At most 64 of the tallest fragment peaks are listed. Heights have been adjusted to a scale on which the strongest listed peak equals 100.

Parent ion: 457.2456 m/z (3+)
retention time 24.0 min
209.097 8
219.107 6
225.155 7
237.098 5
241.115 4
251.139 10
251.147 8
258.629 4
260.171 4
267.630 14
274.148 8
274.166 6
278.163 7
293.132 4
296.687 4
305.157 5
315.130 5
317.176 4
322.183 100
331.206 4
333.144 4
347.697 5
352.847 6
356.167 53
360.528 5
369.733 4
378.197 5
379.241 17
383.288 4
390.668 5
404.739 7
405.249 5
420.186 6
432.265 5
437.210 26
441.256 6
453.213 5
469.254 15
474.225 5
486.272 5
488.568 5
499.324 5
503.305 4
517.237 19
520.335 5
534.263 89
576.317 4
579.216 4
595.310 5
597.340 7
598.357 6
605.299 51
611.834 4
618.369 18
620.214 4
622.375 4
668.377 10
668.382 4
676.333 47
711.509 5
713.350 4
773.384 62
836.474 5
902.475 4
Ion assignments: y(2) = 322.183, y(3) = 437.210, y(3)²⁺ = 219.107, y(4) = 534.263, y(4)²⁺ = 267.630, y(5) = 605.299, y(6) = 676.333, y(7) = 773.384, y(10)²⁺ = 576.317, y(11)²⁺ = 611.834, b(3) = 356.167, b(4) = 469.254, b(5) = 597.340, b(6)²⁺ = 347.697, b(8) = 836.474, y(2)-NH3 = 305.157, y(3)-NH3 = 420.186, y(4)-NH3 = 517.237, y(4)-H2O²⁺ = 258.629, y(7)-H2O²⁺ = 378.197, a(4) = 441.256, internal-HL = 251.147, internal-HLK = 379.241
Sequence: FAHLKPAAPDFR 99%
PTMs: none; Matched intensity: 71%; Backbone bonds with an ion: 10 of 11; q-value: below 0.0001; Precursor neutral mass: 1368.715 Da

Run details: Proteins were cut into peptides with trypsin.